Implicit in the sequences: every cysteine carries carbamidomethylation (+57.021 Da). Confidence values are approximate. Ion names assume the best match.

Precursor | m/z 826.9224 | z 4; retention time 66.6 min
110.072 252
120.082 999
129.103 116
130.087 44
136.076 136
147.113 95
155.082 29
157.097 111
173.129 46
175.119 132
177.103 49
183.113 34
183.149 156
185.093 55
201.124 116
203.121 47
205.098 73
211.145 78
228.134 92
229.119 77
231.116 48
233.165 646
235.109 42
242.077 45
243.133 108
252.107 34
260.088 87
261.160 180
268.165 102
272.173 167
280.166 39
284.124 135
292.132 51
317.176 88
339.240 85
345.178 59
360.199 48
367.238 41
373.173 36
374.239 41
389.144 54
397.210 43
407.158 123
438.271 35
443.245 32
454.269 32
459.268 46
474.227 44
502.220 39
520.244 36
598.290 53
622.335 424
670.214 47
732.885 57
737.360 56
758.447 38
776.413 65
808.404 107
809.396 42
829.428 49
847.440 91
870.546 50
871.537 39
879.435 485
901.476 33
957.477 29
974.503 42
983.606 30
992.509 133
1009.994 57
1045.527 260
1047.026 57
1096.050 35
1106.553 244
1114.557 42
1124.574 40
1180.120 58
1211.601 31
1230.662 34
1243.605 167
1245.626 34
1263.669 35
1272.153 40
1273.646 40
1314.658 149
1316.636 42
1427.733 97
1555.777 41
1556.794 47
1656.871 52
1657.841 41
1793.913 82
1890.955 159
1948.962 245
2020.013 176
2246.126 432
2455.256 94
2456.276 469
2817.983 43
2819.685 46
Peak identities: y1 175.119, y4 360.199, y5 459.268, y6 622.335, y7 737.360, y8 808.404, y9 879.435, y10 992.509, y11 1106.553, y12 1243.605, y13 1314.658, y14 1427.733, y15 1555.777, y16 1656.871, y17 1793.913, y18 1890.955, y19²⁺ 974.503, y20²⁺ 1009.994, y21²⁺ 1045.527, y23 2246.126, y24²⁺ 1180.120, y25 2456.276, y26²⁺ 1272.153, b2 261.160, b5 520.244, y23-H2O²⁺ 1114.557, y26-NH3²⁺ 1263.669, b5-H2O 502.220, b32-H2O²⁺ 1556.794, a2 233.165, int(GV-CO) 129.103, int(GP) 155.082, int(GV) 157.097, int(FG-CO) 177.103, int(PL-CO) 183.149, int(SP) 185.093, int(DL-CO) 201.124, int(FG) 205.098, int(PL) 211.145, int(NI) 228.134, int(DL) 229.119, int(GSD-H2O) 242.077, int(LE) 243.133, int(GSD) 260.088, int(PLG) 268.165, int(FGS) 292.132, int(PLGV) 367.238, int(GSDL) 373.173, int(FGSD) 407.158, int(PLGVA) 438.271, immonium H 110.072, immonium F 120.082, immonium Y 136.076
Call: IFGSDLESPLGVAAGPHTQLAHNIAADYVGGAR 0.99
Chemical formula: C146H226N42O46
Mass error: -1.0 ppm
Intensity explained: 74%
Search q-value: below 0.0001

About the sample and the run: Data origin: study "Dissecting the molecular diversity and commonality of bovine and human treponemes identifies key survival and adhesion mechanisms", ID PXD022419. Digest: trypsin. The experiment used Q Exactive as its mass spectrometer.